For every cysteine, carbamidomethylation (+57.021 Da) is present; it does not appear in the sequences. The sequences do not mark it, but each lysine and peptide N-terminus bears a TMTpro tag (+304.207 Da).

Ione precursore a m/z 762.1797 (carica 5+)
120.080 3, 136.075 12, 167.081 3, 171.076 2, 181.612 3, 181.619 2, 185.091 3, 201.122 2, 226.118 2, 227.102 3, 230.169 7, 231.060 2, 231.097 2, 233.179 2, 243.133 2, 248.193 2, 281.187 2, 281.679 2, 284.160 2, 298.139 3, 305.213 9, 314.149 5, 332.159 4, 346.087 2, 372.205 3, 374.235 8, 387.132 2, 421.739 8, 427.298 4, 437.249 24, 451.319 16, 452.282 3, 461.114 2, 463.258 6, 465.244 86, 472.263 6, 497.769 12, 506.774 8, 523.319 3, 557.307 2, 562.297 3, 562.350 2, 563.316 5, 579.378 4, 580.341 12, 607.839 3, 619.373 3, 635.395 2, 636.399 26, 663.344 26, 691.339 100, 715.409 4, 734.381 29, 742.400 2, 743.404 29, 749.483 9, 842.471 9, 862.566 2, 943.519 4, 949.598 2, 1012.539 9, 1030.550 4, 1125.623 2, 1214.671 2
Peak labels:
y1	451.319
y2	579.378
y3	636.399
y4	749.483
y5	862.566
y6	949.598
b1	452.282
b2	523.319
b3	580.341
b4	743.404
b5	842.471
b6	943.519
b7	1030.550
b9	1214.671
y2-NH3	562.350
y2-NH3++	281.679
y3-NH3	619.373
b7-H2O	1012.539
b8-H2O	1125.623
a4	715.409
internal DDD	346.087
internal DDDD	461.114
immonium F	120.080
immonium Y	136.075
intact tag	305.213
ID: FAGYVTSIAATELEDDDDDYSSSTSLLGQK
Match confidence: highly likely
Modifications: only the fixed ones
Share of listed intensity explained: 31%
Bonds covered: 14 of 29
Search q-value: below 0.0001
From protein: Splicing factor 3B subunit 1 (SF3B1, O75533)
Protein positions: 51-80
Precursor neutral mass: 3805.862 Da

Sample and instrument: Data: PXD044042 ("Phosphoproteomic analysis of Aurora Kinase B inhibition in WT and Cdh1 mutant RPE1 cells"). The specimen is from Homo sapiens. Recorded for this sample: strain: RPE1; material: cells; tmt mix: wild type and Cdh1 mutant, barasertib and untreated. The proteins underwent trypsin digestion. Instrument: Orbitrap Eclipse (fragmentation by HCD).